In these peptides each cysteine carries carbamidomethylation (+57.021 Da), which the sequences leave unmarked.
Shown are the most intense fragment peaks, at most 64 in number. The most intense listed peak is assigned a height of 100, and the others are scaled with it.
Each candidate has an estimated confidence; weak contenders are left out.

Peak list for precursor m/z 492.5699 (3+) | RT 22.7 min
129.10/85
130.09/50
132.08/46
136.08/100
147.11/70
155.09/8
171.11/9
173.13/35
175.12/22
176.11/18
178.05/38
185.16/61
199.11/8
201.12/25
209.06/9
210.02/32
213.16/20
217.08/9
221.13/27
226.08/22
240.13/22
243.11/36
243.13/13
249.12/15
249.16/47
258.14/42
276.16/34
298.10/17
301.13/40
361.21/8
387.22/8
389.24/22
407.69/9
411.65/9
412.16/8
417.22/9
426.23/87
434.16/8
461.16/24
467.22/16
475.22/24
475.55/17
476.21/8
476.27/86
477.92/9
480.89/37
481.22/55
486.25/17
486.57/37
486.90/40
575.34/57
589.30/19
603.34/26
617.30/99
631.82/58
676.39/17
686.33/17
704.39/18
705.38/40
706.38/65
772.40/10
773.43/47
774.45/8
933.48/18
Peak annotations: 129.10 = y1-H2O, 130.09 = y1-NH3, 136.08 = immonium Y, 147.11 = y1, 226.08 = b2-NH3, 243.11 = b2, 258.14 = y2-H2O, 276.16 = y2, 387.22 = y7++, 389.24 = y3, 461.16 = YHC internal, 476.27 = y4, 486.57 = parent-H2O+++, 486.90 = parent-NH3+++, 575.34 = y5, 617.30 = y10++, 676.39 = y6, 933.48 = y8
What it could be:
- NQYHCPTVSLEK, 0.99
PTMs: only the fixed ones; Elemental formula: C63H98N18O21S; Theoretical neutral mass: 1474.6875 Da; Cleavages seen: 9 of 11; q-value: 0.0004; Organism: Dictyostelium discoideum; Precursor neutral mass: 1474.688 Da

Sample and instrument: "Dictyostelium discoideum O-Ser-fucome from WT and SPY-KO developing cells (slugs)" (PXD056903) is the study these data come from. The sample was taken from Dictyostelium discoideum. Conditions of this sample: strain: AX3; genotype: wild type; treatment: immunoprecipitation with anti-O-Ser-fucose antibody; extract: anti-FOS immunoprecipitate. The digesting enzyme was trypsin. Peptides were fragmented with HCD and the spectra were recorded on Q Exactive Plus.